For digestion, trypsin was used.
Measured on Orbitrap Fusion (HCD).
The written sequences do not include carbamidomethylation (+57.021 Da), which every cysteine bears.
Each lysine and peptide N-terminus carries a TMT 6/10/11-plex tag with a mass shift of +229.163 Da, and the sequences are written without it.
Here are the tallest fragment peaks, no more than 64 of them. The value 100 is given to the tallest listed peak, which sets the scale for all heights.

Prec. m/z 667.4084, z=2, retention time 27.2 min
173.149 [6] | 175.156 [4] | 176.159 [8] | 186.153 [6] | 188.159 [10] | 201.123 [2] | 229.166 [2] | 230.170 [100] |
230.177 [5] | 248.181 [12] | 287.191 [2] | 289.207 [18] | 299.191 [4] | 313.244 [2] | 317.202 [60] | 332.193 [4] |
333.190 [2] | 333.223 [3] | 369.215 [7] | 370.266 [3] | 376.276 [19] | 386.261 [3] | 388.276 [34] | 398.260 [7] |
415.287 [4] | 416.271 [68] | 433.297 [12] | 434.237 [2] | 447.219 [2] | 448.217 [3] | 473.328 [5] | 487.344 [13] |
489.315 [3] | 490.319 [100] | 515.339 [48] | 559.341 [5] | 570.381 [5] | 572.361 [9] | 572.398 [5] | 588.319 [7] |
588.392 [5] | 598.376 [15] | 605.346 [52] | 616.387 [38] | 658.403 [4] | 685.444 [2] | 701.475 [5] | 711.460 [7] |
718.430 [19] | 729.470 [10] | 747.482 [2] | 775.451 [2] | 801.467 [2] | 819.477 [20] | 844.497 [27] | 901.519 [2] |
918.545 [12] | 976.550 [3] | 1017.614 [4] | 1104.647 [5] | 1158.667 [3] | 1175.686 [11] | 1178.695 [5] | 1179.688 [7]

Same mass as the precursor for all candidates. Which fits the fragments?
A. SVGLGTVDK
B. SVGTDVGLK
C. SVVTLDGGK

Option: C; peptide: SVVTLDGGK. Match counts for b and y ions: 5 for A, 5 for B and 15 for C.

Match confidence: confident, 99%
Explained peaks: 376.28 -> y1 | 433.30 -> y2 | 490.32 -> y3 | 605.35 -> y4 | 718.43 -> y5 | 819.48 -> y6 | 918.55 -> y7 | 1017.61 -> y8 | 317.20 -> b1 | 416.27 -> b2 | 515.34 -> b3 | 616.39 -> b4 | 729.47 -> b5 | 844.50 -> b6 | 901.52 -> b7 | 415.29 -> y2-H2O | 588.32 -> y4-NH3 | 801.47 -> y6-H2O | 398.26 -> b2-H2O | 598.38 -> b4-H2O | 711.46 -> b5-H2O | 289.21 -> a1 | 388.28 -> a2 | 487.34 -> a3 | 588.39 -> a4 | 701.48 -> a5 | 658.40 -> precursor-H2O^2 | 201.12 -> int VT | 230.17 -> intact tag